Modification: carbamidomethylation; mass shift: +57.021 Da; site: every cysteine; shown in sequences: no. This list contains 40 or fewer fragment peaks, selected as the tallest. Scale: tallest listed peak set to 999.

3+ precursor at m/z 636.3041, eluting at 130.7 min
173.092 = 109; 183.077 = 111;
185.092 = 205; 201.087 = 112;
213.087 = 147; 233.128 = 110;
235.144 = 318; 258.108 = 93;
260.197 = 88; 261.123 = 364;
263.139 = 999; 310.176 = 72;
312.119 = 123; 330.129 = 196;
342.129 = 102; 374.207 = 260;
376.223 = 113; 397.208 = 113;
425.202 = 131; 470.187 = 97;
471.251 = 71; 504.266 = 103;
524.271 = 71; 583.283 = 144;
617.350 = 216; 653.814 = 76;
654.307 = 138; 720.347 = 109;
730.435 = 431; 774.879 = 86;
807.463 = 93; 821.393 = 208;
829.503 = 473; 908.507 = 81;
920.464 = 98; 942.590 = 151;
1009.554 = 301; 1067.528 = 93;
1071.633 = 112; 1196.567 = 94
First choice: DPEQIQEFVTHSWYK 99%
Molecular formula: C88H123N21O27
Intensity explained: 20%
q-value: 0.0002
Protein: Hydrogenase large subunit (mbhL1, O66895)
Organism: Aquifex aeolicus
Observed mass: 1905.890 Da
Marked peaks: a2 at 185.092, b2 at 213.087, y2 at 310.176, b3 at 342.129, b4 at 470.187, b11-H2O++ at 653.814, y5 at 720.347, y12-NH3++ at 774.879, y6 at 821.393, y7 at 920.464, y8 at 1067.528, y9 at 1196.567

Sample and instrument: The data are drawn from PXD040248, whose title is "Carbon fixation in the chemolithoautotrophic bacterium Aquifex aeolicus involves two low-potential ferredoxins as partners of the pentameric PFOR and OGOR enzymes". This sample is of Aquifex aeolicus origin. Shotgun proteomic profiling of the chemolithoautotrophic hyperthermophile Aquifex aeolicus grown on hydrogen, thiosulfate and CO2, to check which carbon fixation enzymes (reverse TCA cycle, putative Wood-Ljungdahl-like pathway) are produced. These two runs are duplicate total-protein extracts prepared with the S-Trap method; there is no experimental contrast. Protein cleavage by trypsin. Which instrument and fragmentation? Q Exactive and HCD.